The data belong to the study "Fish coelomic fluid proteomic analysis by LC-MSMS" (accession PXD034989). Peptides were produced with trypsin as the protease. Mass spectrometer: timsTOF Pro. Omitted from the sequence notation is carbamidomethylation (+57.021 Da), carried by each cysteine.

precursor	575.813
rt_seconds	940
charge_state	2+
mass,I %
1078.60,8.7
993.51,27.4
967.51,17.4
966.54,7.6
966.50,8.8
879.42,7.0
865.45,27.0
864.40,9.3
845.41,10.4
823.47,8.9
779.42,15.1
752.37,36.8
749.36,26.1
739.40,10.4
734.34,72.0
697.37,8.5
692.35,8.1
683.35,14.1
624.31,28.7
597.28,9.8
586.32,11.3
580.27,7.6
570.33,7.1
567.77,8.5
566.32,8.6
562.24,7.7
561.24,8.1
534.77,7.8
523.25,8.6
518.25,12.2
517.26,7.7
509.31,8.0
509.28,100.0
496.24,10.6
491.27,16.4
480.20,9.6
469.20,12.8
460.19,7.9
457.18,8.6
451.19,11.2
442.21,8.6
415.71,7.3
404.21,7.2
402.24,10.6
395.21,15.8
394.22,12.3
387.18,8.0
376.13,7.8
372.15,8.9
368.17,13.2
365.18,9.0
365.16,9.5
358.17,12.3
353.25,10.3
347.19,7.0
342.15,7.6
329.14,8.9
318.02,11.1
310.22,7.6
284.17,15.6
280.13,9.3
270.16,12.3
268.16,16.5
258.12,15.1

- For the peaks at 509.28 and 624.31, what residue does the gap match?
  Measured gap 115.03 versus residue mass 115.03: a match to aspartate (D).

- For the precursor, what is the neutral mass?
  That works out to 1149.611 Da: (m/z − 1.00728) × 2.

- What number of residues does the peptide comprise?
  10 residues in total.

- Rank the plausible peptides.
  ALTIQDPQHK (very high, 99%)

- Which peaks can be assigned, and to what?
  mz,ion
268.16,b3-H2O
284.17,y2
368.17,y6-NH3 2+
394.22,y3-H2O
395.21,y3-NH3
469.20,internal QDPQ
491.27,y4-H2O
509.28,y4
509.31,b5-H2O
624.31,y5
739.40,b7
752.37,y6
865.45,y7
966.50,y8

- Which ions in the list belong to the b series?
  b7.

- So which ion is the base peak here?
  The ion at m/z 509.28 is y4, corresponding to the last 4 residues (PQHK), charge 1+.

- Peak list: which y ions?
  y2, y4, y5, y6, y7 and y8.

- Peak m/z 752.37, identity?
  mz=752.37; ion=y6; description=the last 6 residues (QDPQHK), charge 1+